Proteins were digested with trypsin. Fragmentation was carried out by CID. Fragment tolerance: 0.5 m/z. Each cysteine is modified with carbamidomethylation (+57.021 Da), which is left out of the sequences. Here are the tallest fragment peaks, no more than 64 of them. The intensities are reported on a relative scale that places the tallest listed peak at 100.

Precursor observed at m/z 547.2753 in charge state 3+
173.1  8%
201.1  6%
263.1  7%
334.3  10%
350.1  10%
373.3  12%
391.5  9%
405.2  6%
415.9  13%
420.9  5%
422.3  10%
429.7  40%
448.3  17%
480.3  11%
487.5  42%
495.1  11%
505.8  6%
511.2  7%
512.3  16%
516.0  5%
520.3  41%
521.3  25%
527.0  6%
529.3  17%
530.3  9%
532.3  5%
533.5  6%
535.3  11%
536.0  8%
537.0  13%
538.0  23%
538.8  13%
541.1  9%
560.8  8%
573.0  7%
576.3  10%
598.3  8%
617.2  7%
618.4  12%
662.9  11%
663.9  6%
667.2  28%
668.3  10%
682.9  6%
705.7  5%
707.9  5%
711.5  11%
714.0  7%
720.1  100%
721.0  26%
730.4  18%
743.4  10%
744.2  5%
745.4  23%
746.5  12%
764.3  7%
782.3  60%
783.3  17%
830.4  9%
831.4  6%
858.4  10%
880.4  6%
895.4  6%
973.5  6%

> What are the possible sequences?
KPPGFAFIDFDETR
Estimated confidence: secure

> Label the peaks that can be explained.
  405.2 y3
  520.3 y4
  667.2 y5
  334.3 y5 2+
  782.3 y6
  895.4 y7
  448.3 y7 2+
  707.9 y12 2+
  598.3 b6
  745.4 b7
  373.3 b7 2+
  858.4 b8
  429.7 b8 2+
  973.5 b9
  487.5 b9 2+
  560.8 b10 2+
  618.4 b11 2+
  682.9 b12 2+
  764.3 y6-H2O
  668.3 y5 isotope
  746.5 b7 isotope
  783.3 y6 isotope